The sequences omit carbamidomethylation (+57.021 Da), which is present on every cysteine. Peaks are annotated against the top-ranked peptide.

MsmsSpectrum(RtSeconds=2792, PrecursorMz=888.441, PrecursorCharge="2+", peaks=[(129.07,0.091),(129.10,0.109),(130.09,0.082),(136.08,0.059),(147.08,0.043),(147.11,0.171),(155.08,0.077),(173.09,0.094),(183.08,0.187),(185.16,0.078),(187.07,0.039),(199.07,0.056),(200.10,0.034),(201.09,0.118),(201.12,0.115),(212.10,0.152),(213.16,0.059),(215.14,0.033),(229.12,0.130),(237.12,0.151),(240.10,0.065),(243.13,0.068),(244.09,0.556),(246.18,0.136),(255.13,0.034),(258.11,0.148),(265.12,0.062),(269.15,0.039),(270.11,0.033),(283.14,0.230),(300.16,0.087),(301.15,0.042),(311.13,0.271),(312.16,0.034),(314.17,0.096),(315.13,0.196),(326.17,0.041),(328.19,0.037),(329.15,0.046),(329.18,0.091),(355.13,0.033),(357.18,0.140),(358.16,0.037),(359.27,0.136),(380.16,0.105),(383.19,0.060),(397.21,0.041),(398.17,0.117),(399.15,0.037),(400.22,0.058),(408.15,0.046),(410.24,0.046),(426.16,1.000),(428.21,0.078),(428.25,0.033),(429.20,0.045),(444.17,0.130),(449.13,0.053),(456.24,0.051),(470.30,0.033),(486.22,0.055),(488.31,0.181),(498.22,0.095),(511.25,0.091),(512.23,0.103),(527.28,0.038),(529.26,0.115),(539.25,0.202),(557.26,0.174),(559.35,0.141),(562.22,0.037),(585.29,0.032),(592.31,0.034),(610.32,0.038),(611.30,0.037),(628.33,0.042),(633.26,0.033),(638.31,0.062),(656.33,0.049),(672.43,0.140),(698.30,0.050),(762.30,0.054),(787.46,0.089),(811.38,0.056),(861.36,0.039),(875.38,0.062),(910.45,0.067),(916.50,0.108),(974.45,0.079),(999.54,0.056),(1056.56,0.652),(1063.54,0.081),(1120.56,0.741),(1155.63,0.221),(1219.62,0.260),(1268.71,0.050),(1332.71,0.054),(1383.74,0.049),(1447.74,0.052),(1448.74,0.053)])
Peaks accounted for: 129.07 = internal-AG | 129.10 = y1-H2O+ | 130.09 = y1-NH3+ | 147.11 = y1+ | 173.09 = a2+ | 183.08 = b2-H2O+ | 185.16 = internal-LV-CO | 187.07 = internal-AD | 200.10 = internal-AGA | 201.09 = b2+ | 201.12 = internal-DL-CO | 213.16 = internal-LV | 215.14 = internal-EL-CO | 229.12 = internal-DL | 240.10 = b3-H2O+ | 243.13 = internal-EL | 244.09 = internal-GAD | 246.18 = y2+ | 258.11 = b3+ | 300.16 = internal-ADL | 301.15 = a4+ | 311.13 = b4-H2O+ | 314.17 = internal-LAE | 315.13 = internal-AGAD | 328.19 = internal-DLV | 329.15 = b4+ | 357.18 = internal-GADL | 358.16 = internal-EDL | 359.27 = y3+ | 426.16 = b5-H2O+ | 429.20 = internal-EDLA | 444.17 = b5+ | 449.13 = internal-GM(+15.99)ED | 470.30 = y4-H2O+ | 488.31 = y4+ | 529.26 = a6+ | 539.25 = b6-H2O+ | 557.26 = b6+ | 559.35 = y5+ | 610.32 = y11++ | 628.33 = a7+ | 638.31 = b7-H2O+ | 656.33 = b7+ | 672.43 = y6+ | 787.46 = y7+ | 916.50 = y8+ | 999.54 = y9-CH4SO+ | 1056.56 = y10-CH4SO+ | 1063.54 = y9+ | 1120.56 = y10+ | 1155.63 = y11-CH4SO+ | 1219.62 = y11+ | 1268.71 = y12-CH4SO+ | 1332.71 = y12+ | 1383.74 = y13-CH4SO+ | 1447.74 = y13+ | 1448.74 = y13+ isotope
Assignment: EAGADLVGM(+15.99)EDLAELVK (prob. 99%)
Mods: oxidation on M9
Formula: C75H126N18O29S
Bonds covered: 15 of 16
Protein match: Large ribosomal subunit protein uL1 (rplA, B6ENR6)
Species: Aliivibrio salmonicida
Measured neutral mass: 1774.867 Da

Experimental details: Source organism: Aliivibrio salmonicida LFI1238. Sample details: strain: LFI1238; medium: minimal medium with 1% beta-chitin as sole carbon source; time: mid-exponential phase. Proteolysis: trypsin. Spectra from Q Exactive, fragmentation method HCD.